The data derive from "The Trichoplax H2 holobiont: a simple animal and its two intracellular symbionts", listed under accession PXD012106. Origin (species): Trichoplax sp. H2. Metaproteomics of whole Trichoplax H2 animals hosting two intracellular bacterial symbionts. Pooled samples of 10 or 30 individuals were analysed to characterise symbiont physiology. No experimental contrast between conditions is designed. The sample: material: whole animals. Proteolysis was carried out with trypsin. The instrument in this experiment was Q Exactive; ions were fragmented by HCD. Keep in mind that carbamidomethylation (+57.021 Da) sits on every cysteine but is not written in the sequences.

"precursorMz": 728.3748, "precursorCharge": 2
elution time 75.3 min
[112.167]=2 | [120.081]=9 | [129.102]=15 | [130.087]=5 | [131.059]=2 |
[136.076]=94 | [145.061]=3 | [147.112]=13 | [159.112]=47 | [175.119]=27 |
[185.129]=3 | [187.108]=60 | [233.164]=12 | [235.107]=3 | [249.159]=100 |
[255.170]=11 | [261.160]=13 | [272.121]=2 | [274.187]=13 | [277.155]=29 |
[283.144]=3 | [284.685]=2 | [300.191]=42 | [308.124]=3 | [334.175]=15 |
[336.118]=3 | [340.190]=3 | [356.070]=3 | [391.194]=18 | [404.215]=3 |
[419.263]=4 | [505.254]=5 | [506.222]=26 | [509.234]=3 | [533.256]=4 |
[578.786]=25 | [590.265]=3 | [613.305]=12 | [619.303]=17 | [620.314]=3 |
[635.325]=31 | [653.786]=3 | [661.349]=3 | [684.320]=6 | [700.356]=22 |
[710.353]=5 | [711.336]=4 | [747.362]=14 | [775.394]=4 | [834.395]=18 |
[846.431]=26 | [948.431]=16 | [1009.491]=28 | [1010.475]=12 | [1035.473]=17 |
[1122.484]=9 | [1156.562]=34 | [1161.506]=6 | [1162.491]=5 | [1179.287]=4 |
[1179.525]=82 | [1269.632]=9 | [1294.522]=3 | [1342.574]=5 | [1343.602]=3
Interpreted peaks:
m/z 120.081: immonium F
m/z 129.102: y(1)-H2O
m/z 130.087: y(1)-NH3
m/z 136.076: immonium Y
m/z 147.112: y(1)
m/z 159.112: a(2)
m/z 187.108: b(2)
m/z 233.164: int IF-CO
m/z 235.107: int YA
m/z 261.160: int IF
m/z 300.191: b(3)
m/z 404.215: y(3)
m/z 505.254: y(8)++
m/z 533.256: y(4)
m/z 578.786: y(9)++
m/z 635.325: y(10)++
m/z 661.349: y(5)
m/z 775.394: y(6)
m/z 846.431: y(7)
m/z 1009.491: y(8)
m/z 1156.562: y(9)
m/z 1269.632: y(10)
Ranking:
* SVIFYANKEQEK (prob. 99%)
Modifications: none | Monoisotopic mass: 1454.7405 Da | Share of listed intensity explained: 47% | Bond coverage: 9 of 11 | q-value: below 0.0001 | Order taken from the database: S1-V2, Q10-E11